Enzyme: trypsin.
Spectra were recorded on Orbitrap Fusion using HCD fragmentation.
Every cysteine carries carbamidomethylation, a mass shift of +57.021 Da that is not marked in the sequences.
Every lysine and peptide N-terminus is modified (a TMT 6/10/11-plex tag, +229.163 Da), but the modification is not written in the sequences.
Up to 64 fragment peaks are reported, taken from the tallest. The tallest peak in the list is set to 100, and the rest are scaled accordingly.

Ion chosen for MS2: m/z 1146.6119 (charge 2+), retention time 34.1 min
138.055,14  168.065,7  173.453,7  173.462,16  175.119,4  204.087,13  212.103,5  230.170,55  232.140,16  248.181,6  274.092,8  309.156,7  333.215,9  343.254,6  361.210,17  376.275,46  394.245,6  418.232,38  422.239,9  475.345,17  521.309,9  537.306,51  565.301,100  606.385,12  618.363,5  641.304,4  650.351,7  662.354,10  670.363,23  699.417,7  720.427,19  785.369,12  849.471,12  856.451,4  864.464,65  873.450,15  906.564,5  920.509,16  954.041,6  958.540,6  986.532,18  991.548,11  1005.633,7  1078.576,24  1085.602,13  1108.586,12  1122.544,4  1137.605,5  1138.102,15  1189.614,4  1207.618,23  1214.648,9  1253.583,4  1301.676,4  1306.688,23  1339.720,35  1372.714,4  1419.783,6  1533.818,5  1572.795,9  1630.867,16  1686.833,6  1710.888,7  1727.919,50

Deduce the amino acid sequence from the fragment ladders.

Given a precursor m/z of 1146.6119 and a charge of 2+, the neutral mass equals 2291.209 Da.

y series, read from the C-terminus, starting from water plus a proton (19.018):
y1 376.275: +357.257 = K(+229.16)
y2 475.345: +99.070 = V
y3 606.385: +131.040 = M
y4 720.427: +114.042 = N
y5 849.471: +129.044 = E
y6 920.509: +71.038 = A
y7 991.548: +71.039 = A
y8 1078.576: +87.028 = S
y9 1207.618: +129.042 = E
y10 1306.688: +99.070 = V
y11 1419.783: +113.095 = L/I
y12 1533.818: +114.035 = N
y13 1630.867: +97.049 = P
y14 1727.919: +97.052 = P
The gap from the last y ion to the whole peptide (MH+) is 564.30, which corresponds to a gap (residues unknown)

b ions: N-terminus first, starting mass one proton (1.007):
b1 361.210: +360.203 = M with the terminal +229.16
b2 418.232: +57.022 = G
b3 565.301: +147.069 = F
b4 662.354: +97.053 = P
b6 873.450: +211.096 = a gap that fits N + P (order open)
b7 986.532: +113.082 = L/I
b8 1085.602: +99.070 = V
b9 1214.648: +129.046 = E
b10 1301.676: +87.028 = S
b11 1372.714: +71.038 = A
b13 1572.795: +200.081 = a gap that fits A + E (order open)
b14 1686.833: +114.038 = N
Delta mass, final b ion to full peptide (MH+ minus water): 587.37 = a gap (residues unknown)

Assigned peptide MGFPPNIVESAAENMVK, theoretical mass 2291.206 Da. Note that the steps do not separate L from I.

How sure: 0.99
Peak labels: internal PN = 212.103, cleaved tag = 230.170, internal PPN = 309.156, a1 = 333.215, b1 = 361.210, y1 = 376.275, b2 = 418.232, internal PPNI = 422.239, y2 = 475.345, internal PPNIV = 521.309, a3 = 537.306, b3 = 565.301, y3 = 606.385, internal PPNIVE = 650.351, b4 = 662.354, y4 = 720.427, y5 = 849.471, y14++ = 864.464, b6 = 873.450, y6 = 920.509, a7 = 958.540, b7 = 986.532, y7 = 991.548, y8 = 1078.576, b8 = 1085.602, prec-H2O++ = 1137.605, prec-NH3++ = 1138.102, y9-H2O = 1189.614, y9 = 1207.618, b9 = 1214.648, b10 = 1301.676, y10 = 1306.688, b11 = 1372.714, y11 = 1419.783, y12 = 1533.818, b13 = 1572.795, y13 = 1630.867, b14 = 1686.833, y14-NH3 = 1710.888, y14 = 1727.919